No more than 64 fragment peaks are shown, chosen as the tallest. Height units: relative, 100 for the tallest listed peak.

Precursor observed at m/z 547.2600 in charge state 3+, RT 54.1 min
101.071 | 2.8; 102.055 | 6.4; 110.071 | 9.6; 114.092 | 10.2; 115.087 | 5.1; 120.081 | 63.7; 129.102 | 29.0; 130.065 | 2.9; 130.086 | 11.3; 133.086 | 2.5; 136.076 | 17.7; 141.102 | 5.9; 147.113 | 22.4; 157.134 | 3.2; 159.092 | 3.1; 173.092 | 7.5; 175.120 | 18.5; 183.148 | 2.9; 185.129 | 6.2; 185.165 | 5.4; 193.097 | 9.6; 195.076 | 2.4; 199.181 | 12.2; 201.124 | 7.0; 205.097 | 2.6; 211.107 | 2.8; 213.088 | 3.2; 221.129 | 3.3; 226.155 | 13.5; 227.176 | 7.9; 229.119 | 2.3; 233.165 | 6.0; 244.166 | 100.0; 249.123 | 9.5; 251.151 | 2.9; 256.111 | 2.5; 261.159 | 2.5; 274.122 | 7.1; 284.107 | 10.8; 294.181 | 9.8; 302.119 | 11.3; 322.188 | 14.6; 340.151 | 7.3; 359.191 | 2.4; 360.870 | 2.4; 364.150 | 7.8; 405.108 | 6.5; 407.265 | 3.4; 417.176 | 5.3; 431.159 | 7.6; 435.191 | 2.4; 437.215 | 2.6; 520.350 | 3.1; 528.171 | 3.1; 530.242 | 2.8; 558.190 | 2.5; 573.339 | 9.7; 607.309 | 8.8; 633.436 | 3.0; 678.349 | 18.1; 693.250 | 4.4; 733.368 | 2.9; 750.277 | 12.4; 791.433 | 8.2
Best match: [+42.0106]-VC[+57.0215]EDFGVIATFDPK
ID confidence: 99%
Could also be: nothing close
Modified residues: acetylation on the N-terminus and carbamidomethylation on C2 | Molecular formula: C74H110N16O24S | Error: -1.1 ppm | Matched intensity: 66% | Neutral mass: 1638.758 Da | Stretches of unproven order: V1-C2, D4-F5, T10-F11
Identified fragments: {"imm. E": 102.055, "a1": 114.092, "imm. F": 120.081, "y1-H2O": 129.102, "y1-NH3": 130.086, "y1": 147.113, "internal IA-CO": 157.134, "internal AT": 173.092, "internal IA": 185.129, "internal FG": 205.097, "internal DP": 213.088, "internal TF-CO": 221.129, "y2-H2O": 226.155, "y2": 244.166, "internal TF": 249.123, "a2": 274.122, "b2-H2O": 284.107, "b2": 302.119, "y3": 359.191, "internal TFD": 364.150, "internal C[+57.0215]ED": 405.108, "b3": 431.159, "b4-H2O": 528.171, "y5": 607.309, "y6": 678.349, "b5": 693.250, "b6": 750.277, "y7": 791.433}

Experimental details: Taxonomy: Homo sapiens. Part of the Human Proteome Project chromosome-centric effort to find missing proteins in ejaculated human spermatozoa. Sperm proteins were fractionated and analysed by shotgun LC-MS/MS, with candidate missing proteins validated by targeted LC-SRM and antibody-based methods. The sample: material: ejaculated spermatozoa. Proteolysis was carried out with trypsin. Peptide fragmentation: HCD.